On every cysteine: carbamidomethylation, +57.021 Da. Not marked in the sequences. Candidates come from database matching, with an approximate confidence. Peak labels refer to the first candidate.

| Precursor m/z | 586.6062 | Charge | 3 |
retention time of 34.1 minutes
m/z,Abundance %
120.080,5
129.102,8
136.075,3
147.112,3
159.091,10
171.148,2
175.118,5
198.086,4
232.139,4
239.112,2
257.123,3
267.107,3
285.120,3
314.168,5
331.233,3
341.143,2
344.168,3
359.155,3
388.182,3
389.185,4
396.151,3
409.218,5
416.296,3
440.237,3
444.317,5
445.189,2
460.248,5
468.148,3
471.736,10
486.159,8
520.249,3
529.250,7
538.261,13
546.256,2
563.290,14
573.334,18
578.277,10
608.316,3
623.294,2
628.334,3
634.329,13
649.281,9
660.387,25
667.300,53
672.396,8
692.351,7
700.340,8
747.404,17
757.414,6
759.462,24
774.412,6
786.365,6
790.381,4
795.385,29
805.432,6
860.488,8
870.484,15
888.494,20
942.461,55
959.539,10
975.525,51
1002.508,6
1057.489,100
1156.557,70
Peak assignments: y1 +R = 175.118, y3 +FS = 409.218, y4 +E = 538.261, y5 +E = 667.300, y6 +K = 795.385, y7 +F = 942.461, y7 2+ = 471.736, y8 +D = 1057.489, y8 2+ = 529.250, y9 +V = 1156.557, y12 2+ +SGV = 700.340, y14 2+ +GD = 786.365, b10 2+ = 546.256, y4-H2O = 520.249, y5-H2O = 649.281, internal VVD = 314.168, internal DSGV = 359.155, immonium F = 120.080, immonium W = 159.091
Proposed peptide: WGDSGVVDFKEEFSR
Match confidence: 0.99
Modified residues: none | Precursor mass error: -5.1 ppm | Intensity explained: 53% | Backbone bonds with an ion: 10 of 14 | Measured neutral mass: 1756.797 Da | Order not shown by the fragments: G2-D3, S4-V6, F13-S14

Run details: Taxon: Polytomella sp. SAG 198.80. The sample: strain: SAG 198.80; material: cells; medium: HAP medium with acetate (1 gC/L); time: exponential growth phase. Enzymatic digestion was performed using trypsin. Instrument of acquisition: Q Exactive HF.